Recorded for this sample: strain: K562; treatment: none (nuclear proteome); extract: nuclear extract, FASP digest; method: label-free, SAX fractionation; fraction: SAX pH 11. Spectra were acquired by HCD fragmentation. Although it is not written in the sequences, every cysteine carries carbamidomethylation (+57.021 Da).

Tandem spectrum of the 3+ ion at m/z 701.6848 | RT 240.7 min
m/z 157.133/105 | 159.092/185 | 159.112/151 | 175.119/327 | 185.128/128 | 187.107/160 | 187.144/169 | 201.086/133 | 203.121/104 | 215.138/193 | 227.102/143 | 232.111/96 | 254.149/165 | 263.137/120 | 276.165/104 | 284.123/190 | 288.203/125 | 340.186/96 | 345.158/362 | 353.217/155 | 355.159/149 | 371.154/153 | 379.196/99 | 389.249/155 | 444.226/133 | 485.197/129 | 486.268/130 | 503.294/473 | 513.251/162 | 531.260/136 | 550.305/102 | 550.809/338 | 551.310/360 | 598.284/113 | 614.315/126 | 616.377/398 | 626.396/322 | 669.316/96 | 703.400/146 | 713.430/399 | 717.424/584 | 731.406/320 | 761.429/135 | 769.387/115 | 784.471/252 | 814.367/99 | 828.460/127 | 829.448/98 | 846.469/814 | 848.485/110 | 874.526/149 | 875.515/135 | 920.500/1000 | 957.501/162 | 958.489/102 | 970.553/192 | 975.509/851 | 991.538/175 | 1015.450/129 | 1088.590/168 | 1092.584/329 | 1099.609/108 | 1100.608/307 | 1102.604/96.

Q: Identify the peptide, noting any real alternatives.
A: IACVSPADSNLEETLNTLR
Conf.: almost certain
Alternatives: n/a

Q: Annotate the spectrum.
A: 975.51 [y8] | 846.47 [y7] | 717.42 [y6] | 503.29 [y4] | 616.38 [y5] | 345.16 [b3] | 175.12 [y1] | 215.14 [int. TL] | 284.12 [int. PAD] | 187.14 [int. TL-CO] | 1088.59 [y9] | 513.25 [b5-H2O] | 957.50 [y8-H2O] | 187.11 [int. VS] | 389.25 [y3] | 371.15 [int. SPAD] | 159.11 [int. VS-CO] | 531.26 [b5] | 444.23 [b4] | 486.27 [y4-NH3] | 1015.45 [b10] | 485.20 [int. PADSN] | 185.13 [b2] | 828.46 [y7-H2O] | 288.20 [y2] | 598.28 [int. PADSNL] | 157.13 [a2] | 958.49 [y8-NH3] | 814.37 [b8] | 829.45 [y7-NH3]

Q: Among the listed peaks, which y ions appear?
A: y1, y2, y3, y4, y5, y6, y7, y8 and y9.

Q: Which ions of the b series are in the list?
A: b2, b3, b4, b5, b8 and b10.